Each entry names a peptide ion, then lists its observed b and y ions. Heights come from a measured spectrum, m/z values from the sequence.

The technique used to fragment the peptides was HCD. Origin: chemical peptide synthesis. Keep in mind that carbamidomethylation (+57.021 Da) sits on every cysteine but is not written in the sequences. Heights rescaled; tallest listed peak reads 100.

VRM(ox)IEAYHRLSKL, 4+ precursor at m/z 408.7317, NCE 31
132.102	16	y1
202.110	41	b3²⁺
251.829	2	y6³⁺
256.177	48	b2
258.652	2	b4²⁺
260.197	17	y2
306.184	5	y7³⁺
308.711	2	y5²⁺
323.173	8	b5²⁺
329.863	6	y8³⁺
347.229	8	y3
377.240	54	y6²⁺
403.212	81	b3
458.772	50	y7²⁺
460.313	3	y4
494.290	100	y8²⁺
500.942	7	b12³⁺
511.617	15	y12³⁺
516.296	53	b4
558.812	36	y9²⁺
615.354	4	y10²⁺
616.414	20	y5
645.339	16	b5
716.376	6	b6
753.473	30	y6
916.536	6	y7

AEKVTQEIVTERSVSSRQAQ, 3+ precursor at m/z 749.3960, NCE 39
147.076	23	y1
201.087	19	b2
218.114	10	y2
329.182	11	b3
346.172	2	y3
428.250	37	b4
502.273	4	y4
509.773	17	y9²⁺
529.298	2	b5
574.294	3	y10²⁺
589.305	5	y5
624.818	10	y11²⁺
674.352	12	y12²⁺
676.337	11	y6
730.894	28	y13²⁺
736.391	2	b13²⁺
775.406	7	y7
786.399	4	b7
795.416	27	y14²⁺
859.445	28	y15²⁺
862.438	18	y8
909.969	100	y16²⁺
951.008	10	b17²⁺
959.503	53	y17²⁺
1015.037	2	b18²⁺
1018.539	2	y9
1023.551	8	y18²⁺

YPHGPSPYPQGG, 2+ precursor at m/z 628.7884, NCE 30
133.061	3	y2
261.119	9	y3
358.172	77	y4
368.674	5	b7²⁺
398.182	5	b3
450.206	5	b8²⁺
455.204	2	b4
498.732	11	b9²⁺
521.235	2	y5
562.762	10	b10²⁺
591.272	3	b11²⁺
618.288	3	y6
639.289	32	b6
736.341	7	b7
899.405	100	b8
996.453	2	y10
1124.516	3	b10

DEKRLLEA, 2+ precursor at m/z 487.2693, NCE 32
219.098	18	y2
245.077	37	b2
321.682	5	b5²⁺
365.235	60	y6²⁺
378.224	23	b6²⁺
429.756	83	y7²⁺
442.745	46	b7²⁺
529.273	32	b4
601.367	63	y5
642.357	35	b5
729.462	100	y6
755.441	83	b6
858.504	8	y7
884.484	26	b7

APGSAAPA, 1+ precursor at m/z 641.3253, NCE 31
169.097	26	b2
258.145	100	y3
313.151	57	b4
329.182	7	y4
384.188	65	b5
552.278	7	b7
570.288	8	y7

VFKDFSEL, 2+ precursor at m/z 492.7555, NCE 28
132.102	87	y1
247.144	23	b2
261.145	4	y2
348.177	5	y3
490.266	11	b4
637.334	12	b5
724.366	18	b6
738.367	100	y6
853.409	35	b7
885.435	91	y7

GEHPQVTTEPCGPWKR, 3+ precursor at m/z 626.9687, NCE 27
175.119	4	y1
322.187	9	y5²⁺
324.130	39	b3
450.729	100	y7²⁺
586.346	4	y4
643.367	17	y5
648.310	9	b6
729.862	4	y12²⁺
749.358	4	b7
778.388	83	y13²⁺
803.398	13	y6
850.405	9	b8
900.451	43	y7
979.448	39	b9

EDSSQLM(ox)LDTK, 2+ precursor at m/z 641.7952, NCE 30
147.113	17	y1
245.077	33	b2
248.160	69	y2
332.109	8	b3
363.187	40	y3
419.141	2	b4
432.728	4	y7²⁺
476.271	54	y4
519.760	3	y9²⁺
547.199	5	b5
623.307	83	y5
660.284	5	b6
736.391	100	y6
807.319	1	b7
864.450	32	y7
951.482	32	y8
1038.514	35	y9
1153.541	4	y10